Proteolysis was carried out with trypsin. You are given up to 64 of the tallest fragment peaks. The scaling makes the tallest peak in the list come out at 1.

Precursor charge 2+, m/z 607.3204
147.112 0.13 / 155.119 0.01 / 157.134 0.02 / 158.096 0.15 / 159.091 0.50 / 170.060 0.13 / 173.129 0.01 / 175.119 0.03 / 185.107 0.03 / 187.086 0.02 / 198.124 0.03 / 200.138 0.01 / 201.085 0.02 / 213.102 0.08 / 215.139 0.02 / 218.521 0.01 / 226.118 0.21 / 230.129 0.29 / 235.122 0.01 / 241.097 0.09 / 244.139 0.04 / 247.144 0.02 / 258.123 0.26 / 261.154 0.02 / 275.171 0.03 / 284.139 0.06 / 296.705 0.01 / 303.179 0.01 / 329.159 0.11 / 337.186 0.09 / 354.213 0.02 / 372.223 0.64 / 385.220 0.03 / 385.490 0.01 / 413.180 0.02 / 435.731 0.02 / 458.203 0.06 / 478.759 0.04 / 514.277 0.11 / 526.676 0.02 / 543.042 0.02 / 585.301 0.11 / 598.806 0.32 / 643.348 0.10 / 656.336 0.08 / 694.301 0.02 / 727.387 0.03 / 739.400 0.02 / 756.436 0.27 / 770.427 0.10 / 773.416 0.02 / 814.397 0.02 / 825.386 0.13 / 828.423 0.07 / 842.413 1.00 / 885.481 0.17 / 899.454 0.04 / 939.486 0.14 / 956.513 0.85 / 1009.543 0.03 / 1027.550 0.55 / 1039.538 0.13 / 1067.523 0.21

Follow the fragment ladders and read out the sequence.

Precursor: m/z 607.3204; charge: 2+; neutral mass: 1212.626 Da.

The y ions, taken from the C-terminus, build up from water plus a proton (19.018):
y1 147.112: +128.094 = K
y2 275.171: +128.059 = Q
y3 372.223: +97.052 = P
y5 643.348: +271.125 = a gap consistent with D + R
y6 756.436: +113.088 = L/I
y7 885.481: +129.045 = E
y8 956.513: +71.032 = A
y9 1027.550: +71.037 = A
How far from the last y ion to MH+? 186.08 = W

b series, read from the N-terminus, beginning at a proton (1.007):
b2 258.123: +257.116 = a gap consistent with A + W, or E + Q
b3 329.159: +71.036 = A
b4 458.203: +129.044 = E
b6 727.387: +269.184 = a gap consistent with L/I + R
b7 842.413: +115.026 = D
b9 1067.523: +225.110 = a gap consistent with P + Q
From the last b ion up to MH+ less water: 128.10 = K

Joining the ladders at b 727.387 and y 643.348: 156.09 = R

The spectrum is assigned to WAAEIRDPQK, calculated mass 1212.625 Da. The ladders do not distinguish L from I.

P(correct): 99%
Identified fragments:
147.112 y(1)
275.171 y(2)
372.223 y(3)
643.348 y(5)
756.436 y(6)
885.481 y(7)
956.513 y(8)
478.759 y(8)²⁺
1027.550 y(9)
514.277 y(9)²⁺
258.123 b(2)
329.159 b(3)
458.203 b(4)
727.387 b(6)
842.413 b(7)
1067.523 b(9)
354.213 y(3)-H2O
1009.543 y(9)-H2O
825.386 b(7)-NH3
230.129 a(2)
598.806 parent-NH3²⁺
198.124 PQ-CO internal
201.085 AE internal
226.118 PQ internal
385.220 IRD internal
159.091 imm(W)